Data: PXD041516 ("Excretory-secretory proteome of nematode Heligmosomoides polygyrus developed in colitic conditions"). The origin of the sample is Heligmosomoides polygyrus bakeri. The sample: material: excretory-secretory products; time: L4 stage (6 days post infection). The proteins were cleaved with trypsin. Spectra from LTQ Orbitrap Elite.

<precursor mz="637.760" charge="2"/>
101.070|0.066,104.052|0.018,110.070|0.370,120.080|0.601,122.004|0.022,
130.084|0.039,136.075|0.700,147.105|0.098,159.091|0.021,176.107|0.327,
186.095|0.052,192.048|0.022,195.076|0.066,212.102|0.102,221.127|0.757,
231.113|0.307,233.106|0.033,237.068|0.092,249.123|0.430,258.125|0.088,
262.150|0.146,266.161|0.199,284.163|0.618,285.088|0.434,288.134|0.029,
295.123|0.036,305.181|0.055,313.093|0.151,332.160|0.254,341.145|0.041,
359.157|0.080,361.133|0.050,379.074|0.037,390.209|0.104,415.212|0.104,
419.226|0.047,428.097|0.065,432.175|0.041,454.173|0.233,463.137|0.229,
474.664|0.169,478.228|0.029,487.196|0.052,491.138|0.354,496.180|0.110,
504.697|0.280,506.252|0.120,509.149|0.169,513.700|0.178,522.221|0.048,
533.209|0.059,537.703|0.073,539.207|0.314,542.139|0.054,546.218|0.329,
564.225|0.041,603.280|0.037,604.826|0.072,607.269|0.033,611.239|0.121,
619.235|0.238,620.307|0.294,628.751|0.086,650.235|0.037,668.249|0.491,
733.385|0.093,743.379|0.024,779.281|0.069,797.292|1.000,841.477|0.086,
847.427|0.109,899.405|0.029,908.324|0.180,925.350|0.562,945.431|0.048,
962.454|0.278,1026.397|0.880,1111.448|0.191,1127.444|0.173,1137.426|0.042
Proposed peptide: FTTQEEC(mmts)QSR [high]
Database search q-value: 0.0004 | From protein: Kunitz/Bovine pancreatic trypsin inhibitor domain protein (HPBE_LOCUS19695, A0A3P8C4N6) | Position in protein: 831-840 | Protein's organism: Heligmosomoides polygyrus | Measured neutral mass: 1273.505 Da
Marked peaks: imm. Q at 101.070, imm. F at 120.080, a(2) at 221.127, b(2)-H2O at 231.113, b(2) at 249.123, y(2) at 262.150, b(3)-H2O at 332.160, int TQE-H2O at 341.145, int TQE at 359.157, y(3) at 390.209, y(7)-H2O++ at 454.173, b(4) at 478.228, y(8)-H2O++ at 504.697, y(8)++ at 513.700, y(4) at 539.207, y(9)++ at 564.225, b(5) at 607.269, p-H2O++ at 628.751, y(5)-H2O at 650.235, y(5) at 668.249, y(6)-H2O at 779.281, y(6) at 797.292, y(7)-NH3 at 908.324, y(7) at 925.350, y(8) at 1026.397, y(9) at 1127.444